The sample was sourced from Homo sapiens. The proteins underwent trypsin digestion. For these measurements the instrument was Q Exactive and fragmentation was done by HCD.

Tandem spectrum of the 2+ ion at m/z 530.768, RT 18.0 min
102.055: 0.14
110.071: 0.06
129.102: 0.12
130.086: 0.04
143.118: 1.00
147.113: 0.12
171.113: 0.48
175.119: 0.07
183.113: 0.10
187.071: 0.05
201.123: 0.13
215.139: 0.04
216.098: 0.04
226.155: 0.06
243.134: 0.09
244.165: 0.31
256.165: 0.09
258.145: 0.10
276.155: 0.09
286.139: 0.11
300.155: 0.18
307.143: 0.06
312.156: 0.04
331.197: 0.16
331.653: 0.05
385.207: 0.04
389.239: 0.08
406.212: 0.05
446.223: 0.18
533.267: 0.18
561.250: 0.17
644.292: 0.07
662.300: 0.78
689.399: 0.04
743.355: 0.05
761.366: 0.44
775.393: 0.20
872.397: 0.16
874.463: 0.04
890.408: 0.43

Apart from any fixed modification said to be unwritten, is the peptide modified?
No.

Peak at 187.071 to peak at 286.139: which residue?
The gap comes to 99.068. The residue that fits is valine (V), residue mass 99.068.

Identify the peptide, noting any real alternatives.
ADVLEGTAER (prob. 99%)

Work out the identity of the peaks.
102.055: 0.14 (imm E)
110.071: 0.06 (unknown)
129.102: 0.12 (unknown)
130.086: 0.04 (unknown)
143.118: 1.00 (unknown)
147.113: 0.12 (unknown)
171.113: 0.48 (unknown)
175.119: 0.07 (y1+)
183.113: 0.10 (unknown)
187.071: 0.05 (b2+)
201.123: 0.13 (unknown)
215.139: 0.04 (unknown)
216.098: 0.04 (unknown)
226.155: 0.06 (unknown)
243.134: 0.09 (unknown)
244.165: 0.31 (unknown)
256.165: 0.09 (unknown)
258.145: 0.10 (a3+)
276.155: 0.09 (unknown)
286.139: 0.11 (b3+)
300.155: 0.18 (int LEG)
307.143: 0.06 (unknown)
312.156: 0.04 (unknown)
331.197: 0.16 (unknown)
331.653: 0.05 (unknown)
385.207: 0.04 (unknown)
389.239: 0.08 (unknown)
406.212: 0.05 (unknown)
446.223: 0.18 (unknown)
533.267: 0.18 (y5+)
561.250: 0.17 (unknown)
644.292: 0.07 (unknown)
662.300: 0.78 (unknown)
689.399: 0.04 (unknown)
743.355: 0.05 (unknown)
761.366: 0.44 (unknown)
775.393: 0.20 (y7+)
872.397: 0.16 (unknown)
874.463: 0.04 (y8+)
890.408: 0.43 (unknown)

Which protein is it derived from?
Myosin light chain kinase 3 (MYLK3, Q32MK0), residues 194 to 203.

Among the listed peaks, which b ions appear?
b2 and b3.